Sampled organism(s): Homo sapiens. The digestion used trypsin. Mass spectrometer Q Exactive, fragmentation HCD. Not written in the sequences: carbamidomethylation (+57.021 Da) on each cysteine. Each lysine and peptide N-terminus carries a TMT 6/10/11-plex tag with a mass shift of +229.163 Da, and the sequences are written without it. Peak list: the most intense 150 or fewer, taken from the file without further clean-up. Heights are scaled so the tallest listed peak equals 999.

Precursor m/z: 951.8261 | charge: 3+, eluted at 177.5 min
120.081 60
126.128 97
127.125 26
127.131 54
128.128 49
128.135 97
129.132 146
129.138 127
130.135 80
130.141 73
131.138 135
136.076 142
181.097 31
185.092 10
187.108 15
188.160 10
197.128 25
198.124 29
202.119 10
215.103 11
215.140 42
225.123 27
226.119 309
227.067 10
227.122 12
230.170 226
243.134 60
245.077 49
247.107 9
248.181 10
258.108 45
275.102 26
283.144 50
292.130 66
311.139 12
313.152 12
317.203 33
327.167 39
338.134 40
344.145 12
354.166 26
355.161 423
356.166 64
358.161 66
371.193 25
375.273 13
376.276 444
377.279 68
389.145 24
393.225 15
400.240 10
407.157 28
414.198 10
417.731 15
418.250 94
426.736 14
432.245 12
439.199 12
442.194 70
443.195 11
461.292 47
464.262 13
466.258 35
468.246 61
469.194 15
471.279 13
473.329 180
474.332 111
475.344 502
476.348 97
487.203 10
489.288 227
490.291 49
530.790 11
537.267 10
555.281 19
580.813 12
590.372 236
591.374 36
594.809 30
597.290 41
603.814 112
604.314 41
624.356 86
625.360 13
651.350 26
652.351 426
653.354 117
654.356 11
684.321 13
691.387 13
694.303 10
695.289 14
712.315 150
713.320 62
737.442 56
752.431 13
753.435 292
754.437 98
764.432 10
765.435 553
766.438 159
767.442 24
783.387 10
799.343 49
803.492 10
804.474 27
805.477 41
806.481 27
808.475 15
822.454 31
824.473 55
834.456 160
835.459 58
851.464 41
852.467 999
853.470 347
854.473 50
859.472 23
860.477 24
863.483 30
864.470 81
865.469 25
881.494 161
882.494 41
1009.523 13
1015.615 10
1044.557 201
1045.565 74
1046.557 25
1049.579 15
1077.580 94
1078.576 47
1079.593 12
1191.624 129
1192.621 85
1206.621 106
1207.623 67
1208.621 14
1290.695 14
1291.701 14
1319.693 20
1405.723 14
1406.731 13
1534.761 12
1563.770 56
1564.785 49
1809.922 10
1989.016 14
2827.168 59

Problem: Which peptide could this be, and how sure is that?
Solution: STAYLSPQELEDVFYQYDVK, probability 99%

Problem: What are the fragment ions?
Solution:
ion	m/z
y1+ +K	376.276
y2+ +V	475.344
y3+ +D	590.372
y4+ +Y	753.435
y5+ +Q	881.494
y6+ +Y	1044.557
y7+ +F	1191.624
y8+ +V	1290.695
y9+ +D	1405.723
y10+ +E	1534.761
b1+ +S	317.203
b2+ +T	418.250
b3+ +A	489.288
b4+ +Y	652.351
b5+ +L	765.435
b6+ +S	852.467
b8+ +PQ	1077.580
b9+ +E	1206.621
b12+ +LED	1563.770
b14+ +VF	1809.922
y5-H2O+	863.483
y5-NH3+	864.470
y5-H2O++	432.245
b2-H2O+	400.240
b3-H2O+	471.279
b6-H2O+	834.456
a3+	461.292
a4+	624.356
a5+	737.442
a6+	824.473
a8+	1049.579
internal SP	185.092
internal DV-CO	187.108
internal PQ-CO	198.124
internal DV	215.103
internal EL-CO	215.140
internal EL-H2O	225.123
internal PQ	226.119
internal ED-H2O	227.067
internal EL	243.134
internal ED	245.077
internal QE	258.108
internal FY-CO	283.144
internal YQ	292.130
internal FY	311.139
internal SPQ	313.152
internal EDV	344.145
internal PQE	355.161
internal LED	358.161
internal QEL	371.193
internal QYD	407.157
internal FYQ	439.199
internal SPQE	442.194
internal PQEL	468.246
internal ELED	487.203
internal PQELE	597.290
internal PQELED	712.315
F immonium	120.081
Y immonium	136.076
whole tag	230.170
reporter ion	126.128
reporter ion	127.125
reporter ion	127.131
reporter ion	128.128
reporter ion	128.135
reporter ion	129.132
reporter ion	129.138
reporter ion	130.135
reporter ion	130.141
reporter ion	131.138
internal PQ isotope	227.122
internal PQE isotope	356.166
y1+ isotope	377.279
internal SPQE isotope	443.195
y2+ isotope	476.348
b3+ isotope	490.291
y3+ isotope	591.374
a4+ isotope	625.360
b4+ isotope	653.354
b4+ 2nd isotope	654.356
internal PQELED isotope	713.320
y4+ isotope	754.437
b5+ isotope	766.438
b5+ 2nd isotope	767.442
b6-H2O+ isotope	835.459
b6+ isotope	853.470
b6+ 2nd isotope	854.473
y5-NH3+ isotope	865.469
y5+ isotope	882.494
y6+ isotope	1045.565
b8+ isotope	1078.576
y7+ isotope	1192.621
b9+ isotope	1207.623
b9+ 2nd isotope	1208.621
y8+ isotope	1291.701
y9+ isotope	1406.731
b12+ isotope	1564.785

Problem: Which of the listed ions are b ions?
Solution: b1, b2, b3, b4, b5, b6, b8, b9, b12 and b14.